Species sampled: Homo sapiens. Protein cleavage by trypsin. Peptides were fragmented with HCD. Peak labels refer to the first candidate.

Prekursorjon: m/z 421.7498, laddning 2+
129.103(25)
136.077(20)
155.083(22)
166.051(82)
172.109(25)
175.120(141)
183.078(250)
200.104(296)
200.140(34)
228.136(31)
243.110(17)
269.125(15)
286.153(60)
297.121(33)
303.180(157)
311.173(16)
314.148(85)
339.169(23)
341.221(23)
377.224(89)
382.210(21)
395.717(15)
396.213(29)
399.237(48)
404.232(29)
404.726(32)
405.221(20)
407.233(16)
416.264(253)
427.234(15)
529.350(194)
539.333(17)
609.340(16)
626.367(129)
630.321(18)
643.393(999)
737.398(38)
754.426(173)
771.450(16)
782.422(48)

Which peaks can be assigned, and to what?
y1 +R: 175.120
y2 +Q: 303.180
y3 +L: 416.264
y4 +L: 529.350
y5 +N: 643.393
y6 +Q: 771.450
b2 +AQ: 200.104
b3 +N: 314.148
b4 +L: 427.234
y3-NH3: 399.237
y5-NH3: 626.367
y6-NH3: 754.426
b2-NH3: 183.078
b3-NH3: 297.121
a2: 172.109
a3: 286.153
internal NL-CO: 200.140
internal NL: 228.136
internal QN: 243.110
internal NLL: 341.221

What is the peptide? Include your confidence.
AQNLLQR
Probability: 0.99
Other candidates: none found

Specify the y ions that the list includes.
y1, y2, y3, y4, y5 and y6.

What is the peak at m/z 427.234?
m/z 427.234 corresponds to b4, i.e. the first 4 residues (AQNL), charge 1+.